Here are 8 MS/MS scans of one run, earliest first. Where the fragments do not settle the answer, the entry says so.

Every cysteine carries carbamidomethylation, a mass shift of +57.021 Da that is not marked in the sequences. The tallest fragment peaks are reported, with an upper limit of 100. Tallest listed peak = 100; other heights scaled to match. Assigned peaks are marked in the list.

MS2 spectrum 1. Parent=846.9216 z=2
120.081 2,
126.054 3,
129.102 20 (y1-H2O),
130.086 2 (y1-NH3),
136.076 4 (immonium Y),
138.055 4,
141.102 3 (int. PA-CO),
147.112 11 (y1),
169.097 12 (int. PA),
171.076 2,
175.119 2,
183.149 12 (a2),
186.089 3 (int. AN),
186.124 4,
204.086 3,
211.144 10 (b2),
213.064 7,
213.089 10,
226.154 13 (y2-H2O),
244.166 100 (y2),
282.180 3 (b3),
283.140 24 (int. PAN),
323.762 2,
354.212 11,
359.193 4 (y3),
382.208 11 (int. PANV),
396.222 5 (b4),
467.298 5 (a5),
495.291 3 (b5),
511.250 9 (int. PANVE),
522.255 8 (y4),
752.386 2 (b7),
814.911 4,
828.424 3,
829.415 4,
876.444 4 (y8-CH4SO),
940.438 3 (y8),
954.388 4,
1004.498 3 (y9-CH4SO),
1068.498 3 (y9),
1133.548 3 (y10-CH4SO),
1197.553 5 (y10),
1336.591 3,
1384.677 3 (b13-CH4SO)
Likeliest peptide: IPANVEQGM(+15.99)TIYDPK isolated at M+1 (prob. 99%)
Calculated mass: 1690.8236 Da; Intensity explained: 81%; Bonds covered: 10 of 14

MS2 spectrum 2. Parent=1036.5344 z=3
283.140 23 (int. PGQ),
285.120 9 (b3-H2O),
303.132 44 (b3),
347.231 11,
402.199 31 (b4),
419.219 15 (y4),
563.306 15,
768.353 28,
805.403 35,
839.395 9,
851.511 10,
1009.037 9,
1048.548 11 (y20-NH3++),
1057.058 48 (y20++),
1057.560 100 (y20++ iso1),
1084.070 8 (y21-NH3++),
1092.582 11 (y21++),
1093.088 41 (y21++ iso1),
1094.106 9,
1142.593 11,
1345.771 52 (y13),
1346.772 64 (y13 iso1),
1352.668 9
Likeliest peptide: SSQVYQEVAPGQLEQDPVGRPIGHLSGQK isolated at M+3 (prob. 55%)

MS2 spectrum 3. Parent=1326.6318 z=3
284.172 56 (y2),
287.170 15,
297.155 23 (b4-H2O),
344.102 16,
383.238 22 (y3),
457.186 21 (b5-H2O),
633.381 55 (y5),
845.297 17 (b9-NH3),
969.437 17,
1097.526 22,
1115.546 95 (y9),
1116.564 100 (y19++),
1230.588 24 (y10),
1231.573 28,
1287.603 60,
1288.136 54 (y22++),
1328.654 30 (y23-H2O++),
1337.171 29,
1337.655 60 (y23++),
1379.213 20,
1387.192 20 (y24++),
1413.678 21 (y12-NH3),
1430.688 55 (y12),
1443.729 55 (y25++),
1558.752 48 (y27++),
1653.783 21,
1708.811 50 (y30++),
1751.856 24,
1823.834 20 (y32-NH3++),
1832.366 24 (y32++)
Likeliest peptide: GGSLCSGNETELVVNNDRQ(+0.98)QGALFSLDACNHHLVHK (prob. 30%) / GGSLCSGNETELVVNNDRQQ(+0.98)GALFSLDACNHHLVHK (prob. 30%) / GGSLCSGNETELVVNN(+0.98)DRQQGALFSLDACNHHLVHK (prob. 15%) / GGSLCSGNETELVVN(+0.98)NDRQQGALFSLDACNHHLVHK (prob. 10%)

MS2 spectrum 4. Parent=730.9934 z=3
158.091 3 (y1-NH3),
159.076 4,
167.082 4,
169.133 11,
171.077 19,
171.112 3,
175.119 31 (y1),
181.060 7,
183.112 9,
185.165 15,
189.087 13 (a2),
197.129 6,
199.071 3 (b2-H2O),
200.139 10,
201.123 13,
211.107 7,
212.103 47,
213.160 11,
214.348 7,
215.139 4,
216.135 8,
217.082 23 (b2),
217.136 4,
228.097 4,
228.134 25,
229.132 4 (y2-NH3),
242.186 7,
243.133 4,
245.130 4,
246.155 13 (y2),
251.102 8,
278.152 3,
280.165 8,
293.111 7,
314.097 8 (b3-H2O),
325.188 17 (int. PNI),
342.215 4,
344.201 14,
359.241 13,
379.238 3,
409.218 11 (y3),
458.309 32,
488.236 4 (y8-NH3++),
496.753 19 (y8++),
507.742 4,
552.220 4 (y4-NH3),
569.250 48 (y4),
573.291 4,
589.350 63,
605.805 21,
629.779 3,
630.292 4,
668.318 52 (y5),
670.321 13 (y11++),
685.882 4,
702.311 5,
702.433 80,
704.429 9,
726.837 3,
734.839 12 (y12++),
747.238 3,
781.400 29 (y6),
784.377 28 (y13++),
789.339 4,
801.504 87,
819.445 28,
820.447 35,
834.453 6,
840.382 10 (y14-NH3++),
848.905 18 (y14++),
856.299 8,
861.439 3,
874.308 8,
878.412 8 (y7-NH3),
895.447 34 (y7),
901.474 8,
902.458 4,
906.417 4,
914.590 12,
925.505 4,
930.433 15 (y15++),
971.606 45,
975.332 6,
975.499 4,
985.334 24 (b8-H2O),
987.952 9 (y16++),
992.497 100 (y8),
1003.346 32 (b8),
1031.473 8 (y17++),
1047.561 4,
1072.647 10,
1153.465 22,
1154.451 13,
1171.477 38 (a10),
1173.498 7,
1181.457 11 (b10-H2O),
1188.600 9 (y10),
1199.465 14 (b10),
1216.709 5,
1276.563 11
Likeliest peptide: ESDYEVEEPVPNIVCYAR + a sodium ion in place of a proton (+21.982 Da) (site open) (prob. 90%)

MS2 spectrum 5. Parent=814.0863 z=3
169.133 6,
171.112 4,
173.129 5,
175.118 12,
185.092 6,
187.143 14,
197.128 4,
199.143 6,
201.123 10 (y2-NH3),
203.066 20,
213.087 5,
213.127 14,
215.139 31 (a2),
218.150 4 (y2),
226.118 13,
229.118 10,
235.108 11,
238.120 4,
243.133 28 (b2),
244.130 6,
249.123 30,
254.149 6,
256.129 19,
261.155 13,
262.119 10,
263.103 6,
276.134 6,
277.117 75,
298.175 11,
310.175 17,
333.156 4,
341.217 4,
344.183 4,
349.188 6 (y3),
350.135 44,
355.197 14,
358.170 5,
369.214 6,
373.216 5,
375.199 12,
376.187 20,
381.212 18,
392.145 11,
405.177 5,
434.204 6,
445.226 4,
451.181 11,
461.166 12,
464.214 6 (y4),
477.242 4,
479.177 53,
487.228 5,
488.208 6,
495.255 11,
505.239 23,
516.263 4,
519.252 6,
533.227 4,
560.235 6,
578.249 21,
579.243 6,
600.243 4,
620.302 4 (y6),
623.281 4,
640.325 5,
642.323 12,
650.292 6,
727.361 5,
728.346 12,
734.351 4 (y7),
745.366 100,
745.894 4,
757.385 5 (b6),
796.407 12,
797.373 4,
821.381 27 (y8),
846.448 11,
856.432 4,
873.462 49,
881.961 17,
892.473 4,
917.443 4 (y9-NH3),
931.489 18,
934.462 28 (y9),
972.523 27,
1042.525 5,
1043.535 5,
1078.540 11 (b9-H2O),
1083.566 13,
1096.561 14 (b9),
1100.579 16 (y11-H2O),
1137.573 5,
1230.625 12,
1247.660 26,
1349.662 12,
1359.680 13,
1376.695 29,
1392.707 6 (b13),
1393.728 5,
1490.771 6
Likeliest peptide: ELYTIHPLEPAGAILSNGVDMAK isolated at M+1 (prob. 90%)
Calculated mass: 2438.2515 Da; Intensity explained: 16%; Bonds covered: 11 of 22

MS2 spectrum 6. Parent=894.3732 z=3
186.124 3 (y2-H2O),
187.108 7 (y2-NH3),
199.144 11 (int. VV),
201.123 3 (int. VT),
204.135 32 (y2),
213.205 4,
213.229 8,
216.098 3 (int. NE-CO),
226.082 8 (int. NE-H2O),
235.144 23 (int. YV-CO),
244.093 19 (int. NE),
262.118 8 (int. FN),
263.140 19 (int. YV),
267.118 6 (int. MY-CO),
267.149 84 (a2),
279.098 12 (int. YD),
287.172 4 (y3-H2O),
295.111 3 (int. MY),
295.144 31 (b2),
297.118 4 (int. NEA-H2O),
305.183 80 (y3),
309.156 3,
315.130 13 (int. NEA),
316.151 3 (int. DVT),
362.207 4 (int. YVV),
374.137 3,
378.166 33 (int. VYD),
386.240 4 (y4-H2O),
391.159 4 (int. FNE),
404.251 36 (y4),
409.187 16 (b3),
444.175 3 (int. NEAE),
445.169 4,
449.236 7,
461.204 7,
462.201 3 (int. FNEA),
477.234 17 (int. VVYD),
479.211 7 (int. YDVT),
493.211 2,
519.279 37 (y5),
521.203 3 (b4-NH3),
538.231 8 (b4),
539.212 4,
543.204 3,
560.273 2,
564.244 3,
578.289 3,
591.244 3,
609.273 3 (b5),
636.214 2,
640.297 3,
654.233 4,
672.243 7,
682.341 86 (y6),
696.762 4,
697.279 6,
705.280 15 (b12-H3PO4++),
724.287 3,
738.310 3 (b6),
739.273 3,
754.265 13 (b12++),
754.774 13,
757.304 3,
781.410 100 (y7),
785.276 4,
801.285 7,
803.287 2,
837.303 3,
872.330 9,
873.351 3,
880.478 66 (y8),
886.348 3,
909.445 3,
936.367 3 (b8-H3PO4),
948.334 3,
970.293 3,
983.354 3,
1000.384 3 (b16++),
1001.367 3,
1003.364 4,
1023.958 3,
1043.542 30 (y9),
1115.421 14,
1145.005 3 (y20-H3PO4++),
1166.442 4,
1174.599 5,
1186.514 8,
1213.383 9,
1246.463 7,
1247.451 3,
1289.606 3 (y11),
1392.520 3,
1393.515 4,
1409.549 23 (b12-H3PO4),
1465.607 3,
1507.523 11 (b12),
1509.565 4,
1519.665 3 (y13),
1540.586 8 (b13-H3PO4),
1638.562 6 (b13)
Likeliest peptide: FFNEAEES(+79.97)KDDDMYVVYDVTGK (prob. 95%)
Calculated mass: 2680.0928 Da; Intensity explained: 81%; Bonds covered: 16 of 21

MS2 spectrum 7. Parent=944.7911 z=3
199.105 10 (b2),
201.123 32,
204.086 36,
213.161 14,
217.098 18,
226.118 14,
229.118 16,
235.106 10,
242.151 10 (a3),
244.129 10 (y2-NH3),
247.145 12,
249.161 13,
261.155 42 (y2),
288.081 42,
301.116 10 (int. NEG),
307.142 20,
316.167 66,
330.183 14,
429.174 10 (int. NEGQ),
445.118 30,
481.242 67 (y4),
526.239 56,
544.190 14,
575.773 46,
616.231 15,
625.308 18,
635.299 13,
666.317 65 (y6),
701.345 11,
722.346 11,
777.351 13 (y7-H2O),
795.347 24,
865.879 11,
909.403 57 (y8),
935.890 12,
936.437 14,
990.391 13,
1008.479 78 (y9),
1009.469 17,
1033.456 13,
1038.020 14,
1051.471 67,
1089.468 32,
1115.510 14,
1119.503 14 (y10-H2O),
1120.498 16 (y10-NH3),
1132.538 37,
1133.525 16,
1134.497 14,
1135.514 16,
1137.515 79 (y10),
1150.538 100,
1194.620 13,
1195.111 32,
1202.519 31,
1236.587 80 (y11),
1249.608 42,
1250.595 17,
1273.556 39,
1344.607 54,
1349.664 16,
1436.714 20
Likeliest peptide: TPATTFTSGNGVVFSQVEVNEGQGYNK isolated at M+1 (prob. 55%) / TPATTFTSGN(+0.98)GVVFSQVEVNEGQGYNK (prob. 30%)

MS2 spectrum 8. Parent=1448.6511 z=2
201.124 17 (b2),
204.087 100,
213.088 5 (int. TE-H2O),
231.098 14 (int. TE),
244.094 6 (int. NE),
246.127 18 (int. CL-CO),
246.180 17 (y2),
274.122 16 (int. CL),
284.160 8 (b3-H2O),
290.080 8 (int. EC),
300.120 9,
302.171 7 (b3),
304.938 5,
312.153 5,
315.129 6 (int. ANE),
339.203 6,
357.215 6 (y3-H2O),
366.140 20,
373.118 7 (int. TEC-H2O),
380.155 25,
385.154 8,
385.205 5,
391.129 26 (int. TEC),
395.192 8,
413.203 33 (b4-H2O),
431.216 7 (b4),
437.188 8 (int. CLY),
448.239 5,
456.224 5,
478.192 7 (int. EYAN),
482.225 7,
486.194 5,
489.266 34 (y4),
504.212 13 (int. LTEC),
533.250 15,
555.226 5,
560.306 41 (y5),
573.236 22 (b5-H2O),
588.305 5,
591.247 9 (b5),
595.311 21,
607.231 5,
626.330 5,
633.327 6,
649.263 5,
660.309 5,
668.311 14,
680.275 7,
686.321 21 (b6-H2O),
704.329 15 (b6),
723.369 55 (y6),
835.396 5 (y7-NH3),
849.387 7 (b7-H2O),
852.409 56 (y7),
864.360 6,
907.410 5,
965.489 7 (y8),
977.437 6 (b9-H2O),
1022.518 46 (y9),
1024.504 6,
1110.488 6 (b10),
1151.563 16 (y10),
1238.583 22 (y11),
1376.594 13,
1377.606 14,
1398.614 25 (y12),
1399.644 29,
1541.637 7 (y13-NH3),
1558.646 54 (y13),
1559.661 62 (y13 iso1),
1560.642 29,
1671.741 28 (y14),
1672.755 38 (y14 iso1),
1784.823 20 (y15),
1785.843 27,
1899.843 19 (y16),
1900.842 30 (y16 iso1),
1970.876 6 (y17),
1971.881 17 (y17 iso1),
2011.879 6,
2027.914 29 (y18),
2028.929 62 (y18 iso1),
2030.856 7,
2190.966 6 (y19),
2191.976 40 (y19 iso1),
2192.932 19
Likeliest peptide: SLTECLYGADLLCCSEGIEYANEVK isolated at M+2 (prob. 99%)
Calculated mass: 2893.2820 Da; Intensity explained: 69%; Bonds covered: 21 of 24

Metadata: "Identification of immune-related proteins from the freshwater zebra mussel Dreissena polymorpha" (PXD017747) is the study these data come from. The material is from Dreissena polymorpha. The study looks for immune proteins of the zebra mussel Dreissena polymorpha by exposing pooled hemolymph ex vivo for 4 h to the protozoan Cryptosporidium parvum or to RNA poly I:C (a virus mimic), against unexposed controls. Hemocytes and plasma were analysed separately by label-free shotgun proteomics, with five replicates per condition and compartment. Proteins were cut into peptides with trypsin. Run on Q Exactive HF.